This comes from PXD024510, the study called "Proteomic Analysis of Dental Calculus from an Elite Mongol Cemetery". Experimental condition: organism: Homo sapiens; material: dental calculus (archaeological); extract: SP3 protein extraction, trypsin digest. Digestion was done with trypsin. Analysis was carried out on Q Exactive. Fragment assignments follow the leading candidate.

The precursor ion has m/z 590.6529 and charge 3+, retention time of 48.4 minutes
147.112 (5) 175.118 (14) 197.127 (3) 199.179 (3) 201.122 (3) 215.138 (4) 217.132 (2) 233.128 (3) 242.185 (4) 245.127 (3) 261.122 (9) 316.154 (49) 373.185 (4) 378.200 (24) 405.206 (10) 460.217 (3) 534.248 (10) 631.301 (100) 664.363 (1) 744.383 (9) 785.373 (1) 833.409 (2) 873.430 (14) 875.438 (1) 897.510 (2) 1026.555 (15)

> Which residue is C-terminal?
It is arginine (R).

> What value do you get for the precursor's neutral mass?
Multiplying (m/z − 1.00728) by 3 gives a neutral mass of 1768.937 Da.

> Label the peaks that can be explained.
y(1) (175.118); int PV (197.127); int PF-CO (217.132); b(2) (242.185); int PF (245.127); y(5)++ (316.154); int PFQ (373.185); y(3) (405.206); int PFQS (460.217); y(4) (534.248); y(5) (631.301); y(6) (744.383); y(7) (873.430); b(8) (897.510); b(9) (1026.555)

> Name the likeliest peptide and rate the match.
LKPFQSPVELPETER, probability 99%